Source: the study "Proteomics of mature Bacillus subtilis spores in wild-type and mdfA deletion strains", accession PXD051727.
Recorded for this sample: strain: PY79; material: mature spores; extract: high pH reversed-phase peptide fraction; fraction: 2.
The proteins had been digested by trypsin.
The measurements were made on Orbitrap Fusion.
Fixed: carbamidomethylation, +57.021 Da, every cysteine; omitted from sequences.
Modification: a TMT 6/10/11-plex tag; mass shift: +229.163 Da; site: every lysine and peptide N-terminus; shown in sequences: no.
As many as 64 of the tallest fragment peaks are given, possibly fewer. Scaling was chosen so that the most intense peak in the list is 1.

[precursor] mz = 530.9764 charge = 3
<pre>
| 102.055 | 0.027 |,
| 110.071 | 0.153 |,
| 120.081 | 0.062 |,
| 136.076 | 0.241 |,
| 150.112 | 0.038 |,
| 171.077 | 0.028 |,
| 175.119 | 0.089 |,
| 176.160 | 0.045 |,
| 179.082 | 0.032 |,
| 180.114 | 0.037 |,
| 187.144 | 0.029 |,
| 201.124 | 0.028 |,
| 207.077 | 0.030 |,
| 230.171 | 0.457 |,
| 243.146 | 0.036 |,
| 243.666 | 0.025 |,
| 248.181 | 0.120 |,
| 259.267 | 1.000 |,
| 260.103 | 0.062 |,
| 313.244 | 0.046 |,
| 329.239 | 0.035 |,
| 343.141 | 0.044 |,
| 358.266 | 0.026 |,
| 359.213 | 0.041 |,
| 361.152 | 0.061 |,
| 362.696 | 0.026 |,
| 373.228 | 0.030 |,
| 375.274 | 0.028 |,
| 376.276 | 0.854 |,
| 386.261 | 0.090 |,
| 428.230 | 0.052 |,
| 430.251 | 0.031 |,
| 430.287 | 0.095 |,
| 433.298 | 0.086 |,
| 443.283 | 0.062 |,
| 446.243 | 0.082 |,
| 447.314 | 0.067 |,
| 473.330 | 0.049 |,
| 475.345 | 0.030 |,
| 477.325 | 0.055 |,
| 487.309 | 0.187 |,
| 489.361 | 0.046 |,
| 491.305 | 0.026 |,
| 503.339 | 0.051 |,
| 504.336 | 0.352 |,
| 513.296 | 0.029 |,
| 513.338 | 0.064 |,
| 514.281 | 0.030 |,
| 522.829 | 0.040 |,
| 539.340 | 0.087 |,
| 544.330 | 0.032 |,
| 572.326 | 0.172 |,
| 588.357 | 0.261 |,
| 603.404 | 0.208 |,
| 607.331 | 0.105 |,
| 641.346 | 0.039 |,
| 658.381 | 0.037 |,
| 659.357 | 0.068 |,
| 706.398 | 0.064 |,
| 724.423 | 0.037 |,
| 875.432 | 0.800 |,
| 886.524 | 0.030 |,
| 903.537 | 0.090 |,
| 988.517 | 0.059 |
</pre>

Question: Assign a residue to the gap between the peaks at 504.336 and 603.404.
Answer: The peaks are 99.068 apart, matching valine (V) with residue mass 99.068.

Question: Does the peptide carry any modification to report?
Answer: No modifications to list.

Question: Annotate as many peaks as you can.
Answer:
376.276 y1+
504.336 y2+
603.404 y3+
386.261 b2+
443.283 b3+
572.326 b4+
659.357 b5+
875.432 b7+
988.517 b8+
487.309 y2-NH3+
641.346 b5-H2O+
358.266 a2+
544.330 a4+
102.055 imm(E)
230.171 whole tag

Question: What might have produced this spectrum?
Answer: GVGESTDIVQK 0.99

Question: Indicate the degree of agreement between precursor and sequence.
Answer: Calculation gives m/z 530.9750, hence an error of +2.7 ppm.

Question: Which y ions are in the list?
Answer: y1, y2 and y3.

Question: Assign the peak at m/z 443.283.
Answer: m/z: 443.283 | Ion: b3+ | Description: the first 3 residues (GVG), charge 1+